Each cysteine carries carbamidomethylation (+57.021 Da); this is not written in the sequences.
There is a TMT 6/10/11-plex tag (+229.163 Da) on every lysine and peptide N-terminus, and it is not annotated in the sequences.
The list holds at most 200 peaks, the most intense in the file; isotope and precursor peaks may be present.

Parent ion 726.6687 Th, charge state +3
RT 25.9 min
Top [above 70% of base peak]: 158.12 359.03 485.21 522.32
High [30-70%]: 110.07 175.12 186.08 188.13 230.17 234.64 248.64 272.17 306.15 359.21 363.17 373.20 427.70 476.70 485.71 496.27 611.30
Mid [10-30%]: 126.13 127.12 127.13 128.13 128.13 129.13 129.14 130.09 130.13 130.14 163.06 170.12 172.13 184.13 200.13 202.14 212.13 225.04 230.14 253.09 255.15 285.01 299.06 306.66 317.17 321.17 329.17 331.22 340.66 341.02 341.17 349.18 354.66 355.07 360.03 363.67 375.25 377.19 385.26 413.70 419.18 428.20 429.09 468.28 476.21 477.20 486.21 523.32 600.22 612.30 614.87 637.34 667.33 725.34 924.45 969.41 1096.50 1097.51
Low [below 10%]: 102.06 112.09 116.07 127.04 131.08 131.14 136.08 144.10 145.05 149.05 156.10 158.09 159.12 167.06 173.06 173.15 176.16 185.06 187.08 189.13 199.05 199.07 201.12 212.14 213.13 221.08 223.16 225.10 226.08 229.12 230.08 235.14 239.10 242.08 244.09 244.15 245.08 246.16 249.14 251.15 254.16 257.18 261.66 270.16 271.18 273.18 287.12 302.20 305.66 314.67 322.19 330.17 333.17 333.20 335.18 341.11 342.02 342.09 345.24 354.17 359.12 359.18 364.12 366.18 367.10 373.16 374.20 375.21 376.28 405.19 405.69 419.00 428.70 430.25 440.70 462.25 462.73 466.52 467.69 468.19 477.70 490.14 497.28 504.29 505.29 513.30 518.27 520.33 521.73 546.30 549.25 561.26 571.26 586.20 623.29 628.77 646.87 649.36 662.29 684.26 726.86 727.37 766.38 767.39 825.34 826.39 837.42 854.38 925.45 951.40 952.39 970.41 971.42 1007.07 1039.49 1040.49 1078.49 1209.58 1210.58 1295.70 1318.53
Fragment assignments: y1 at 175.12, y2 at 272.17, y3 at 385.26, y4 at 522.32, y4 2+ at 261.66, y5 at 637.34, y6 at 766.38, y7 at 837.42, y8 at 924.45, y8 2+ at 462.73, y9 at 1039.49, y10 at 1096.50, y11 at 1209.58, b1 at 359.21, b2 at 496.27, b2 2+ at 248.64, b3 at 611.30, b3 2+ at 306.15, b4 2+ at 363.17, b5 at 854.38, b5 2+ at 427.70, b6 at 969.41, b6 2+ at 485.21, y1-NH3 at 158.09, y2-H2O at 254.16, y2-NH3 at 255.15, y10-H2O at 1078.49, b4-H2O 2+ at 354.17, b4-NH3 2+ at 354.66, b5-NH3 2+ at 419.18, b6-H2O at 951.40, b6-NH3 at 952.39, b6-H2O 2+ at 476.21, b6-NH3 2+ at 476.70, b8-H2O 2+ at 561.26, b10-H2O 2+ at 662.29, a1 at 331.22, a2 at 468.28, a5 at 826.39, int(GD) at 173.06, int(DL-CO) at 201.12, int(HL-CO) at 223.16, int(HD-CO) at 225.10, int(NE-H2O) at 226.08, int(DL) at 229.12, int(DN) at 230.08, int(NE) at 244.09, int(ED) at 245.08, int(HL) at 251.15, int(HD) at 253.09, int(DNE-H2O) at 341.11, int(DNE) at 359.12, int(N(+0.98)HL) at 366.18, Imm-E at 102.06, Imm-H at 110.07, Imm-R-NH3 at 112.09, intact tag at 230.17, reporter ion at 126.13, reporter ion at 127.12, reporter ion at 127.13, reporter ion at 128.13, reporter ion at 128.13, reporter ion at 129.13, reporter ion at 129.14, reporter ion at 130.13, reporter ion at 130.14, reporter ion at 131.14, b2 2+ isotope at 249.14, y2 isotope at 273.18, b3 2+ isotope at 306.66, b4 2+ isotope at 363.67, b5 2+ isotope at 428.20, b5 2+ 2nd isotope at 428.70, b6-NH3 2+ isotope at 477.20, b6-NH3 2+ 2nd isotope at 477.70, b6 2+ isotope at 485.71, b6 2+ 2nd isotope at 486.21, b2 isotope at 497.28, y4 isotope at 523.32, b3 isotope at 612.30, y6 isotope at 767.39, y8 isotope at 925.45, b6 isotope at 970.41, b6 2nd isotope at 971.42, y9 isotope at 1040.49, y10 isotope at 1097.51, y11 isotope at 1210.58
Proposed sequence: EHDNEDLGDSAEN(+0.98)HLPR, 0.99
Formula: C86[13C]4H137N26[15N]O36 | Calculated mass: 2176.9824 Da | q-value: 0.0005 | Protein: Histidine-rich calcium-binding protein (Hrc, Q9WVE4) | Protein positions: 120-136 | Order taken from the database: none

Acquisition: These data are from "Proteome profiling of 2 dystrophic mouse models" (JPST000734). Sample species: Mus musculus. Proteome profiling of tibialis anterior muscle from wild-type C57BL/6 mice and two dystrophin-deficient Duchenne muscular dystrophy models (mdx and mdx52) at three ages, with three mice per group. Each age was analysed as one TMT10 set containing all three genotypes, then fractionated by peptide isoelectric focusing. Experimental condition: strain: C57BL/6 background; material: tibialis anterior muscle; health: mixed: healthy and Duchenne muscular dystrophy models; multiplexed genotypes: wild type, mdx, mdx52 (3 mice each); fraction: IEF fraction 21. Proteolysis was carried out with trypsin. Peptides were fragmented with HCD and the spectra were recorded on Q Exactive.